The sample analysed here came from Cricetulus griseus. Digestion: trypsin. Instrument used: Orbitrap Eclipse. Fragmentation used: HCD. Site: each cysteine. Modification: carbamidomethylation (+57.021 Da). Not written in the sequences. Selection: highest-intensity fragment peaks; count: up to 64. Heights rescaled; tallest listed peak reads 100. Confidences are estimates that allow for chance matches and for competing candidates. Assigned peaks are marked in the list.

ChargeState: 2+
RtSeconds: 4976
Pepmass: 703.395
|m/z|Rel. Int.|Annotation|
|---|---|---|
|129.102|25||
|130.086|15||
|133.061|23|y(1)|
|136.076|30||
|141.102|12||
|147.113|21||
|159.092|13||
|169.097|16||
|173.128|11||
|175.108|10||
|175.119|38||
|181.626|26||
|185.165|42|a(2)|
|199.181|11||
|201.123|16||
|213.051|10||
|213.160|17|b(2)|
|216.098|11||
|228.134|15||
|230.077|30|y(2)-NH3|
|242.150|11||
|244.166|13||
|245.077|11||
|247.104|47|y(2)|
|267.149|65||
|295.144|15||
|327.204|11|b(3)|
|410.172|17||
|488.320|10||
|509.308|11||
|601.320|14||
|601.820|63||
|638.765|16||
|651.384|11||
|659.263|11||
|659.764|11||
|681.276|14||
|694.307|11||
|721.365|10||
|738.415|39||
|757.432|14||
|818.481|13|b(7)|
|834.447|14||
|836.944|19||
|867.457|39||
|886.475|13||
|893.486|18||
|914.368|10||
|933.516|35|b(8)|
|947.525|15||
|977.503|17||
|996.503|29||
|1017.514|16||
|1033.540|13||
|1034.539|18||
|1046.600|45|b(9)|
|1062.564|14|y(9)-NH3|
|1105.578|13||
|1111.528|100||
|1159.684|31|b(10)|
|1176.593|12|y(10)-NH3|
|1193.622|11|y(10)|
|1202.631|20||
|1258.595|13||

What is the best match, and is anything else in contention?
LVNLQHLDLLNN
Probability correct: 99%
Close rivals: none

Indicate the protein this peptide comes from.
Leucine-rich repeat-containing protein 59 (H671_7g18386, A0A061I360), residues 170 to 181 (other genes whose proteins hold it: 2).